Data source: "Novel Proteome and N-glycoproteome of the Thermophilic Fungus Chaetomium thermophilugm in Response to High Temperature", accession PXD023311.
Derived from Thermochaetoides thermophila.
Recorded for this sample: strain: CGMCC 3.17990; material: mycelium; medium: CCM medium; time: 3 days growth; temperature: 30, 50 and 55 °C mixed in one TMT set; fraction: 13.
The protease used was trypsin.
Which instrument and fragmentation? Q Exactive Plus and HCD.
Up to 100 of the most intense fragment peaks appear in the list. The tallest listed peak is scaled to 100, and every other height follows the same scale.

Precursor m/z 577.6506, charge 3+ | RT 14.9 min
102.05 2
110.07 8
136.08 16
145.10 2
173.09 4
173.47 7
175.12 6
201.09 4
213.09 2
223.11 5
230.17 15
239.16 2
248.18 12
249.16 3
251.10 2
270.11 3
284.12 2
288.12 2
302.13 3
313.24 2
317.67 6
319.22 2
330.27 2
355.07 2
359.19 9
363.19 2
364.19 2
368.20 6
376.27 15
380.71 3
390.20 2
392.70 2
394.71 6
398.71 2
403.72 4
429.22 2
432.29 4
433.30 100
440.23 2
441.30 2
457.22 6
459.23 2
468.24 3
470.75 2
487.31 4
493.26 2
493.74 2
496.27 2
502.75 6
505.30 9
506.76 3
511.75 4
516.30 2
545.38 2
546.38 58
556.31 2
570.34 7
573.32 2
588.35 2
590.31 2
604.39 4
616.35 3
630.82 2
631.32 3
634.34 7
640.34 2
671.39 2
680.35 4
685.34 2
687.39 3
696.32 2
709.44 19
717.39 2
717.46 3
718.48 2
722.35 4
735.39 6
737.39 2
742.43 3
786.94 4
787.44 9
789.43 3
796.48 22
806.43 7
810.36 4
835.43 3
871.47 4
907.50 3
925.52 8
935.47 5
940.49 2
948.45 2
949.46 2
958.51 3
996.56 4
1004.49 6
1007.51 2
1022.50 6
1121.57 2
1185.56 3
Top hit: M(+15.99)K(+229.16)ETAESYLGK(+229.16) - 99%
PTMs: oxidation on M1, a TMT 6/10/11-plex tag on K2 and a TMT 6/10/11-plex tag on K11
Precursor error: -1.5 ppm
Bond coverage: 9 of 10
From protein: Endoplasmic reticulum chaperone BiP (CTHT_0044200, G0S916)
Residues: 163-173
Neutral mass: 1729.930 Da
Stretches of unproven order: M1-K2
Interpreted peaks: 102.05 E immonium, 136.08 Y immonium, 145.10 int. TA-CO, 173.09 int. TA, 201.09 int. AE, 223.11 int. SY-CO, 230.17 intact tag, 251.10 int. SY, 270.11 int. AES-H2O, 284.12 int. ETA-H2O, 288.12 int. AES, 302.13 int. ETA, 317.67 b3²⁺, 359.19 b4-H2O²⁺, 368.20 b4²⁺, 376.27 y1, 394.71 b5-H2O²⁺, 403.72 b5²⁺, 433.30 y2, 441.30 b2-CH4SO, 459.23 b6-H2O²⁺, 468.24 b6²⁺, 487.31 int. K(+229.16)E, 502.75 b7-H2O²⁺, 505.30 b2, 511.75 b7²⁺, 546.38 y3, 570.34 b3-CH4SO, 588.35 int. K(+229.16)ET, 634.34 b3, 671.39 b4-CH4SO, 709.44 y4, 735.39 b4, 742.43 b5-CH4SO, 796.48 y5, 806.43 b5, 871.47 b6-CH4SO, 907.50 y6-H2O, 925.52 y6, 935.47 b6, 958.51 b7-CH4SO, 996.56 y7, 1004.49 b7-H2O, 1022.50 b7, 1121.57 b8-CH4SO, 1185.56 b8